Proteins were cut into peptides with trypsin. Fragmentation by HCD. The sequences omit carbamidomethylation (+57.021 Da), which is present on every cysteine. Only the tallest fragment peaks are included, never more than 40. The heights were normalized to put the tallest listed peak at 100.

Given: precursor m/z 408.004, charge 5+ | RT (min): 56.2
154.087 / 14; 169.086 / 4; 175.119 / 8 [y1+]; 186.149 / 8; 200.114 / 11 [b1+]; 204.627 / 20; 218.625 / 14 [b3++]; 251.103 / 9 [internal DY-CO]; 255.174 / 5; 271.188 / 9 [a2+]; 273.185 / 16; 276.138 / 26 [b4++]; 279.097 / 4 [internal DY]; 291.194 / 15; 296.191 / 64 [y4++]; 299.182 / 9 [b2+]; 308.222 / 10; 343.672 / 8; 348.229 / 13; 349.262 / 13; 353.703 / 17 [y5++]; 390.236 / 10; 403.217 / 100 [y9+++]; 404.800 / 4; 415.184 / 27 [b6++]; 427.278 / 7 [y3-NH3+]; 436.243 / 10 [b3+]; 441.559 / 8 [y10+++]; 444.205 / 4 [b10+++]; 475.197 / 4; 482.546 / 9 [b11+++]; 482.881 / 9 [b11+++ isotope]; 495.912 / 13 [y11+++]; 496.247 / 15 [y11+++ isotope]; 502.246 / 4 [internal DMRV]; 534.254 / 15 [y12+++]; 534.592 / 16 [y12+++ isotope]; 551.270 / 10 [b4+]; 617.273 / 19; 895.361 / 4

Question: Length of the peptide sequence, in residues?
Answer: A total of 15 residues.

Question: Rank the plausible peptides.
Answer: [+43.0058]-RVHDYDMRVDDFLRR 99%

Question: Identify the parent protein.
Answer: YTH domain-containing protein 1 (YTHDC1, Q96MU7), residues 652 to 666.

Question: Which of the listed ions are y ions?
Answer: y1, y4, y5, y9, y10, y11 and y12.

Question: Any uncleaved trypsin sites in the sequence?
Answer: 3 missed: after R1, R8 and R14.

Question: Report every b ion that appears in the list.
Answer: b1, b2, b3, b4, b6, b10 and b11.